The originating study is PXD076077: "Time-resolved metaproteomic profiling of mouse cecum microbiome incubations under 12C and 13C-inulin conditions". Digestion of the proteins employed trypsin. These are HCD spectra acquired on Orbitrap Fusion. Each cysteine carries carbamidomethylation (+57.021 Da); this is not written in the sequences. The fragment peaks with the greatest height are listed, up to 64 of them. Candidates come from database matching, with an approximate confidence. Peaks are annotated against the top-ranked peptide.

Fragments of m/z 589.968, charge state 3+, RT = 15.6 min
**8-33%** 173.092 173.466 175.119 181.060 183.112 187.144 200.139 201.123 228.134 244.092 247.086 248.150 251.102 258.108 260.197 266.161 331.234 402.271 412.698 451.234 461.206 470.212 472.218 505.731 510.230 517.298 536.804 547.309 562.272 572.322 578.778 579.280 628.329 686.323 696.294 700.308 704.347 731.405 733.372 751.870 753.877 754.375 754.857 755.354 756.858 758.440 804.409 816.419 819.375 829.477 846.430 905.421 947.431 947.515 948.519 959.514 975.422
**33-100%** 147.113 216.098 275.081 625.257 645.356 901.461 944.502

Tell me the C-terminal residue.
Lysine (K).

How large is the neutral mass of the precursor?
That works out to 1766.882 Da: (m/z − 1.00728) × 3.

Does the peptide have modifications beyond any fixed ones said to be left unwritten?
No.

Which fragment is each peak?
147.113 y1, 260.197 y2, 331.234 y3, 402.271 y4, 517.298 y5, 645.356 y6, 758.440 y7, 829.477 y8, 944.502 y9, 536.804 y10(2+), 572.322 y11(2+), 751.870 y14(2+), 266.161 b2, 510.230 b4, 625.257 b5, 696.294 b6, 412.698 b7(2+), 470.212 b8(2+), 505.731 b9(2+), 562.272 b10(2+), 754.857 b14(2+), 628.329 y6-NH3, 248.150 b2-H2O, 461.206 b8-H2O(2+), 200.139 int(AK), 216.098 int(QD-CO), 244.092 int(QD), 258.108 int(DAA), 755.354 b14(2+)+i

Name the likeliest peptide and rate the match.
HKEDDAKDAIQDAAIK
Match confidence: almost certain
Could also be: none found

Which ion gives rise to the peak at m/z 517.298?
Assignment for m/z 517.298: y5, i.e. the last 5 residues (DAAIK), charge 1+.

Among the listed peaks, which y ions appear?
y1, y2, y3, y4, y5, y6, y7, y8, y9, y10, y11 and y14.